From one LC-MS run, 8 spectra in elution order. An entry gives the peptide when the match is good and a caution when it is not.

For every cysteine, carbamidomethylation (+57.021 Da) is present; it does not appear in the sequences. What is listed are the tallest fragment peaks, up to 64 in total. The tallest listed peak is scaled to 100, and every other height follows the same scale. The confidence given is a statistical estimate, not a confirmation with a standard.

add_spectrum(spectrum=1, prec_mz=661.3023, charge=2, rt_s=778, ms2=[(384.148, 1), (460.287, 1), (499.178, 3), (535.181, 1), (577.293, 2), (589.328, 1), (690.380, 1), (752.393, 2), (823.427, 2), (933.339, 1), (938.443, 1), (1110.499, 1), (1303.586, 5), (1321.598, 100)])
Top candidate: QT(-h2o)GDDAYEALTR
Estimated probability: 40%
Not ruled out: -
Fragment ions: 460.29 y4 | 589.33 y5 | 752.39 y6 | 823.43 y7 | 938.44 y8 | 1110.50 y10 | 384.15 b4 | 499.18 b5 | 1321.60 p

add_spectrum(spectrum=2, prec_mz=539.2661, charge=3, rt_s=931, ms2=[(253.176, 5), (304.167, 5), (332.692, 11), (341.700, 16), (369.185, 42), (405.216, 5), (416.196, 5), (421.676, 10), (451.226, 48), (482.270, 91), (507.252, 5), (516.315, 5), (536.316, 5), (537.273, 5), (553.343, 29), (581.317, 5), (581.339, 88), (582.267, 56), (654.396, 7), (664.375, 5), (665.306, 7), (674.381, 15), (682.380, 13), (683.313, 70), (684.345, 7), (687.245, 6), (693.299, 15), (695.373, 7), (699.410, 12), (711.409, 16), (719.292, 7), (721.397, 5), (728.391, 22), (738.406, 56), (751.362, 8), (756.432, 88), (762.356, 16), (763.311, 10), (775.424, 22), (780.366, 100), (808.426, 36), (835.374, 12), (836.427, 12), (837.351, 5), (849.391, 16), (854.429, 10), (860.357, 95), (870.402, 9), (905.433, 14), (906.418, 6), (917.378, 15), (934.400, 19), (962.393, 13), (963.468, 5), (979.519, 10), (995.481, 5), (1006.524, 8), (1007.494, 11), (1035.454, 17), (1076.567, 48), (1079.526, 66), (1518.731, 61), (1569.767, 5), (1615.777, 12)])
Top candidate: RPDLVTGN(-nh3)PTMFER
Estimated probability: 75%
Not ruled out: -
Fragment ions: 304.17 y2 | 451.23 y3 | 582.27 y4 | 683.31 y5 | 780.37 y6 | 934.40 y8 | 1035.45 y9 | 369.19 b3 | 482.27 b4 | 581.34 b5 | 682.38 b6 | 341.70 b6(2+) | 836.43 b8 | 665.31 y5-H2O | 762.36 y6-H2O | 860.36 y7-NH3 | 917.38 y8-NH3 | 664.38 b6-H2O | 332.69 b6-H2O(2+) | 721.40 b7-H2O | 553.34 a5 | 808.43 a8 | 1615.78 p

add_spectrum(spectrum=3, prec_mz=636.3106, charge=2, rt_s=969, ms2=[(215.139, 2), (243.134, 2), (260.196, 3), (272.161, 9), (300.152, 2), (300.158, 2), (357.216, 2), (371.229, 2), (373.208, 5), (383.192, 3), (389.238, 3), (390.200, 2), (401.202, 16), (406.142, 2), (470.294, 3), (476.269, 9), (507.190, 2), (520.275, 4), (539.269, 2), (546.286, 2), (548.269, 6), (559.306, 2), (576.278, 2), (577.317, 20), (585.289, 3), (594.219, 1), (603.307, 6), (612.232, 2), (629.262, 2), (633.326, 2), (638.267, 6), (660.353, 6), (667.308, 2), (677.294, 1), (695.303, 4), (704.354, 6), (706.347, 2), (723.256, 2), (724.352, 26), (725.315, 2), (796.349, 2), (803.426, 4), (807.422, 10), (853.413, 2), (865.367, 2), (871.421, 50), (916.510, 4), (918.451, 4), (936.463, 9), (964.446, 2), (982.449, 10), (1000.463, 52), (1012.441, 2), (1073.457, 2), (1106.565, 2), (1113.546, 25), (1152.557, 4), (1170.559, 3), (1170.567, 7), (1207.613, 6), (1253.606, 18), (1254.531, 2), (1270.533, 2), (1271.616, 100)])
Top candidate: TGIEFM(ox)TSELK
Estimated probability: 99%
Not ruled out: -
Modified residues: oxidation on M6
Bonds covered: 9 of 10
Protein: Outer membrane autotransporter barrel domain protein (Amuc_0687, B2UPY9)
Location: 913-923
Peptide ends: one end was not made by the enzyme
Fragment ions: 260.20 y2 | 389.24 y3 | 476.27 y4 | 577.32 y5 | 724.35 y6 | 871.42 y7 | 1000.46 y8 | 1113.55 y9 | 1170.57 y10 | 272.16 b3 | 401.20 b4 | 548.27 b5 | 695.30 b6 | 796.35 b7 | 371.23 y3-H2O | 559.31 y5-H2O | 660.35 y6-CH4SO | 706.35 y6-H2O | 807.42 y7-CH4SO | 853.41 y7-H2O | 936.46 y8-CH4SO | 982.45 y8-H2O | 1106.57 y10-CH4SO | 1152.56 y10-H2O | 383.19 b4-H2O | 677.29 b6-H2O | 865.37 b8-H2O | 373.21 a4 | 520.28 a5 | 667.31 a6 | 1271.62 p | 215.14 internal IE-CO | 243.13 internal IE | 390.20 internal IEF

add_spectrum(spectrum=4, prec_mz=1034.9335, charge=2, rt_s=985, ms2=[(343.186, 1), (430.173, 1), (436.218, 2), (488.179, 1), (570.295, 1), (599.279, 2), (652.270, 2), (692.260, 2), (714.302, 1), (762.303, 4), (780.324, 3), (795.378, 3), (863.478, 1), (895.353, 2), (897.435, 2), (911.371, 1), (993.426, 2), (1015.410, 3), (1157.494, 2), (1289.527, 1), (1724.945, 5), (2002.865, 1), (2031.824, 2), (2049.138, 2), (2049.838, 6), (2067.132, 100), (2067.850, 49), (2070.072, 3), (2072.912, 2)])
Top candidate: QSTMGFGAMAADNADYAAM(ox)K picked at isotope +2
Estimated probability: 85%
Not ruled out: QSTMGFGAMAADN(deam)ADYAAM(ox)K picked at isotope +1 - 5%
Deamidation and a 13C precursor both add about 1 Da.
Modified residues: oxidation on M19
Bonds covered: 6 of 19
Protein: ATPase AAA-2 domain protein (Amuc_0059, B2ULB6)
Location: 697-716
Fragment ions under the best match: 436.22 y4 | 599.28 y5 | 714.30 y6 | 652.27 b6 | 780.32 b8 | 911.37 b9 | 430.17 b4-H2O | 488.18 b5-NH3 | 692.26 b7-NH3

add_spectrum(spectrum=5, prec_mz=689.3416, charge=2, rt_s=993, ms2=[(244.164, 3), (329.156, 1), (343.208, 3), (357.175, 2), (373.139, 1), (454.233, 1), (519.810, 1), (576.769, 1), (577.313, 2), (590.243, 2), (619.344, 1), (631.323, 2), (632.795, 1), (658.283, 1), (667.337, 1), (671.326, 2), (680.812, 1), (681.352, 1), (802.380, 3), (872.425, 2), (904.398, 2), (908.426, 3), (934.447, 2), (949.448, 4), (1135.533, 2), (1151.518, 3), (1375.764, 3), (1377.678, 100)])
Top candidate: LLDGAECLYPAR
Estimated probability: 90%
Not ruled out: -
Modified residues: only the fixed ones
Bonds covered: 6 of 11
Protein: HAD-superfamily subfamily IB hydrolase, TIGR01490 (Amuc_0436, B2UNG2)
Location: 214-225
Fragment ions: 343.21 y3 | 619.34 y5 | 908.43 y7 | 1151.52 y10 | 632.80 y11(2+) | 872.43 b8 | 1377.68 p

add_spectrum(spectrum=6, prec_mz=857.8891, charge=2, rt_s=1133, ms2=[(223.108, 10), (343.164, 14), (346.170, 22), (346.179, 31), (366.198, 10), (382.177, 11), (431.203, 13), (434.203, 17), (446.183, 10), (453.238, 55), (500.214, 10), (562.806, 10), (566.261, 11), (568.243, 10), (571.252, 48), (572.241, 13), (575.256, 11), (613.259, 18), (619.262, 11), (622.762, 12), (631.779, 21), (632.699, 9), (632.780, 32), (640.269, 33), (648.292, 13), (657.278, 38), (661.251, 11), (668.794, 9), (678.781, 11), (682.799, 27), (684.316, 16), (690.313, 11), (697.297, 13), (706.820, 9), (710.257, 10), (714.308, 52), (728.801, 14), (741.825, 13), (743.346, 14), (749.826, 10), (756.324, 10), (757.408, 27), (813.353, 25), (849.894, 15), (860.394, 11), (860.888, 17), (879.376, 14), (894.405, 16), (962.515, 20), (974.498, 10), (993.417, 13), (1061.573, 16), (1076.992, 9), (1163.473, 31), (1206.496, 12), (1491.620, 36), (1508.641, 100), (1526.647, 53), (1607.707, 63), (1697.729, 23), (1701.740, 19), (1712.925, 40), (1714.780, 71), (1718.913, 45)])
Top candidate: GIDGPMSGYNGNVYTVA
Estimated probability: 85%
Not ruled out: -
Modified residues: none
Bonds covered: 5 of 16
Protein: Outer membrane autotransporter barrel domain protein (Amuc_0687, B2UPY9)
Location: 658-674
Peptide ends: one end was not made by the enzyme
Fragment ions: 453.24 y4 | 343.16 b4 | 571.25 b6 | 1163.47 b12 | 1526.65 b15 | 640.27 b7-H2O | 697.30 b8-H2O | 1508.64 b15-H2O | 1607.71 b16-H2O | 434.20 internal GNVY

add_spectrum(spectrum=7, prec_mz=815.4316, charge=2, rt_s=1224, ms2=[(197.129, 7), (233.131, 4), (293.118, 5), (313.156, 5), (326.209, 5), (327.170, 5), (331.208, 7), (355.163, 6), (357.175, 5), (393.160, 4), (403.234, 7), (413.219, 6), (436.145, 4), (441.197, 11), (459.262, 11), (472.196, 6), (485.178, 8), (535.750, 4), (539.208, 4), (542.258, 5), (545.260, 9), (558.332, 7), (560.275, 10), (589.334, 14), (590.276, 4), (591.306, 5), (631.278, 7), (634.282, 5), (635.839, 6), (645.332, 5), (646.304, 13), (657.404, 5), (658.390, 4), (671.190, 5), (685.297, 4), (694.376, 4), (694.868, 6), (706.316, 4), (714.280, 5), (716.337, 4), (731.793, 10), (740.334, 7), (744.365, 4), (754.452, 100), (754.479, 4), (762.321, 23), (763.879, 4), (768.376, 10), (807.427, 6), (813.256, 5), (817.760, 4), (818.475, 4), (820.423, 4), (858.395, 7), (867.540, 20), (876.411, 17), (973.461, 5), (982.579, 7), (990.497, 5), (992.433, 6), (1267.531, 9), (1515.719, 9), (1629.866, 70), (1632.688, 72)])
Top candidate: EIESW(kyn)NLPVVQGVR
Estimated probability: 90%
Not ruled out: -
Modified residues: oxidation to kynurenine on W5
Bonds covered: 7 of 13
Protein: Acetylornithine and succinylornithine aminotransferase (Amuc_0872, B2UQH0)
Location: 330-343
Fragment ions: 331.21 y3 | 459.26 y4 | 558.33 y5 | 657.40 y6 | 754.45 y7 | 867.54 y8 | 694.38 y12(2+) | 876.41 b7 | 973.46 b8 | 441.20 b4-H2O | 631.28 b5-H2O | 858.40 b7-H2O | 1629.87 p

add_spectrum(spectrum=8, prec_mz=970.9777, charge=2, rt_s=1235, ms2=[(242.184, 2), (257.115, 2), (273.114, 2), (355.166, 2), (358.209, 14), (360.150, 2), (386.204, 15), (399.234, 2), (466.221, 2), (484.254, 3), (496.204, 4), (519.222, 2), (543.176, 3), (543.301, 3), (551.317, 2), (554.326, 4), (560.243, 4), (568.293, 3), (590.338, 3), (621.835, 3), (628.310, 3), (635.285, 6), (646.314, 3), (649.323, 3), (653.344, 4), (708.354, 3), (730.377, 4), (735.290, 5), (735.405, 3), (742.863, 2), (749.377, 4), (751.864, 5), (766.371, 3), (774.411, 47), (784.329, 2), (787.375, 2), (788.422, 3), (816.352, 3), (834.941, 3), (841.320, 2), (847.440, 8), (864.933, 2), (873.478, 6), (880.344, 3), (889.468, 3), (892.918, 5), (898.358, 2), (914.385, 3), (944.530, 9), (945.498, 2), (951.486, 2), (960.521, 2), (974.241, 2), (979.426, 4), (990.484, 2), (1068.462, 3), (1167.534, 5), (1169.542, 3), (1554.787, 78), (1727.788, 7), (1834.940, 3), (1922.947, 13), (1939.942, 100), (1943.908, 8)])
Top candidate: GVGSW(diox)SEYVAVPSVNVMK
Estimated probability: 35%
Not ruled out: -
Fragment ions: 590.34 y5 | 774.41 y7 | 873.48 y8 | 944.53 y9 | 892.92 y16(2+) | 519.22 b5 | 735.29 b7 | 898.36 b8 | 1068.46 b10 | 1167.53 b11 | 880.34 b8-H2O | 979.43 b9-H2O | 628.31 internal PSVNVM

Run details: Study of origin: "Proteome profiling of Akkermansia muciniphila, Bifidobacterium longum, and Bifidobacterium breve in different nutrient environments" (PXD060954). In terms of species, the sample is from Akkermansia muciniphila ATCC BAA-835. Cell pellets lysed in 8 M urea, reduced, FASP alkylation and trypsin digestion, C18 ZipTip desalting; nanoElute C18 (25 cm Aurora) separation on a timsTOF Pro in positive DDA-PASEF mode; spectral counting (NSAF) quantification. Sample conditions: strain: ATCC BAA-835; treatment: monoculture; medium: BHI base medium; material: cell pellet; time: 24 h. Enzymatic digestion was performed using trypsin. The data come from timsTOF Pro.